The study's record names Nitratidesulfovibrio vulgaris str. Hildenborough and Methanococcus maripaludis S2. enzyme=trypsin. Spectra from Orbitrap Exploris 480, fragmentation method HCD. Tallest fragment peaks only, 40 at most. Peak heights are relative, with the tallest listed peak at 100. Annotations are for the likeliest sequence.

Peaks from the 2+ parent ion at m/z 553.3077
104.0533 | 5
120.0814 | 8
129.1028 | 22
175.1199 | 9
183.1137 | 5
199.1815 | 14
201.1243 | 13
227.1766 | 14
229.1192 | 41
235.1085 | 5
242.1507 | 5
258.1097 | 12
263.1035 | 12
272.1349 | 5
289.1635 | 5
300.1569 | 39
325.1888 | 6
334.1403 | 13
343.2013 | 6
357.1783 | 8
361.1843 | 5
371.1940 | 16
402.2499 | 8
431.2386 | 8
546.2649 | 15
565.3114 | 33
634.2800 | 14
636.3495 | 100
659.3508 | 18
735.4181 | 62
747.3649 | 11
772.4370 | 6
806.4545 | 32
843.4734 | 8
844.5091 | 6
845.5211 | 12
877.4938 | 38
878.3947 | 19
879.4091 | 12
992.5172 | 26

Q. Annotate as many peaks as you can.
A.
m/z 175.12: y1+ +R
m/z 289.16: y2+ +N
m/z 402.25: y3+ +L
m/z 565.31: y4+ +Y
m/z 636.35: y5+ +A
m/z 735.42: y6+ +V
m/z 806.45: y7+ +A
m/z 877.49: y8+ +A
m/z 992.52: y9+ +D
m/z 229.12: b2+ +LD
m/z 300.16: b3+ +A
m/z 371.19: b4+ +A
m/z 272.13: y2-NH3+
m/z 201.12: a2+
m/z 343.20: a4+
m/z 235.11: int. AY
m/z 242.15: int. AAV
m/z 258.11: int. DAA
m/z 357.18: int. DAAV

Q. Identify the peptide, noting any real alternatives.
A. LDAAVAYLNR
ID confidence: very strong

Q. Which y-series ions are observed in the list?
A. y1, y2, y3, y4, y5, y6, y7, y8 and y9.

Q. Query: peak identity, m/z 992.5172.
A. m/z 992.5172 is identified as y9+, representing the last 9 residues (DAAVAYLNR), charge 1+.

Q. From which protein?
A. Large ribosomal subunit protein uL22 (rpl22, P62649, Methanococcus maripaludis), residues 42 to 51.

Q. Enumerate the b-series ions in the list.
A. b2, b3 and b4.